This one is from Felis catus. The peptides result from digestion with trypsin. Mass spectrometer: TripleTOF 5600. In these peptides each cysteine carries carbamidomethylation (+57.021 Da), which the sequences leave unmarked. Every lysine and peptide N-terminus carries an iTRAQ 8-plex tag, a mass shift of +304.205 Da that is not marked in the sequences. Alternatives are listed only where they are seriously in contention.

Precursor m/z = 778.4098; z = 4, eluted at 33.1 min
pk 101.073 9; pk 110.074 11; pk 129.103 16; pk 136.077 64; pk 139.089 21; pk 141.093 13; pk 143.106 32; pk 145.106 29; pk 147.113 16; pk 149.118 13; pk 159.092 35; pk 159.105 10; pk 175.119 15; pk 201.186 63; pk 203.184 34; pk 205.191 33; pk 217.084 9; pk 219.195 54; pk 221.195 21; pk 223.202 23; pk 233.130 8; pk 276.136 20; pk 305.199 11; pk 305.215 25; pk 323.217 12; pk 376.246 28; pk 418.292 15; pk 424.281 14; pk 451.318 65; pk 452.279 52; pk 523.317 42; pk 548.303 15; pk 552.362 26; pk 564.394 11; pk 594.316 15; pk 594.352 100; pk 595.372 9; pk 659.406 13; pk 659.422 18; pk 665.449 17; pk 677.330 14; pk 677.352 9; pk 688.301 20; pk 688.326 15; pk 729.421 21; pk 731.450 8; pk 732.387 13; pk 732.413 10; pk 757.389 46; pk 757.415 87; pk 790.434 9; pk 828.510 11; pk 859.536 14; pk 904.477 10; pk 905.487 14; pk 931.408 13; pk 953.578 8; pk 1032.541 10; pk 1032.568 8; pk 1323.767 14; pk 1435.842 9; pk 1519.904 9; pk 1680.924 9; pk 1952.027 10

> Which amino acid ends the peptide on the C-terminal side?
That is lysine (K).

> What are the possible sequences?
{"FAAYFQQGDMESNGKYITK": "very strong, 99%"}

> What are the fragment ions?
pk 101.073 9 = ?; pk 110.074 11 = ?; pk 129.103 16 = ?; pk 136.077 64 = immonium Y; pk 139.089 21 = ?; pk 141.093 13 = ?; pk 143.106 32 = ?; pk 145.106 29 = ?; pk 147.113 16 = ?; pk 149.118 13 = ?; pk 159.092 35 = ?; pk 159.105 10 = ?; pk 175.119 15 = ?; pk 201.186 63 = ?; pk 203.184 34 = ?; pk 205.191 33 = ?; pk 217.084 9 = ?; pk 219.195 54 = ?; pk 221.195 21 = ?; pk 223.202 23 = ?; pk 233.130 8 = ?; pk 276.136 20 = ?; pk 305.199 11 = ?; pk 305.215 25 = ?; pk 323.217 12 = ?; pk 376.246 28 = ?; pk 418.292 15 = ?; pk 424.281 14 = a1; pk 451.318 65 = y1; pk 452.279 52 = b1; pk 523.317 42 = b2; pk 548.303 15 = ?; pk 552.362 26 = y2; pk 564.394 11 = ?; pk 594.316 15 = ?; pk 594.352 100 = b3; pk 595.372 9 = ?; pk 659.406 13 = ?; pk 659.422 18 = y6(2+); pk 665.449 17 = y3; pk 677.330 14 = ?; pk 677.352 9 = ?; pk 688.301 20 = ?; pk 688.326 15 = ?; pk 729.421 21 = a4; pk 731.450 8 = ?; pk 732.387 13 = ?; pk 732.413 10 = ?; pk 757.389 46 = ?; pk 757.415 87 = b4; pk 790.434 9 = ?; pk 828.510 11 = y4; pk 859.536 14 = ?; pk 904.477 10 = b5; pk 905.487 14 = ?; pk 931.408 13 = ?; pk 953.578 8 = ?; pk 1032.541 10 = b6; pk 1032.568 8 = ?; pk 1323.767 14 = ?; pk 1435.842 9 = ?; pk 1519.904 9 = ?; pk 1680.924 9 = ?; pk 1952.027 10 = ?

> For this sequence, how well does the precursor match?
The calculated m/z comes out at 778.4150, for an error of -6.7 ppm.

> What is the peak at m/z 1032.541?
Peak m/z 1032.541 -> b6: the first 6 residues (FAAYFQ), charge 1+.

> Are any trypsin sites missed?
Count: 1. Location: after K15.

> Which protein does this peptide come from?
Glucose-6-phosphate isomerase (GPI, A0ABI7XMM7), residues 428 to 446.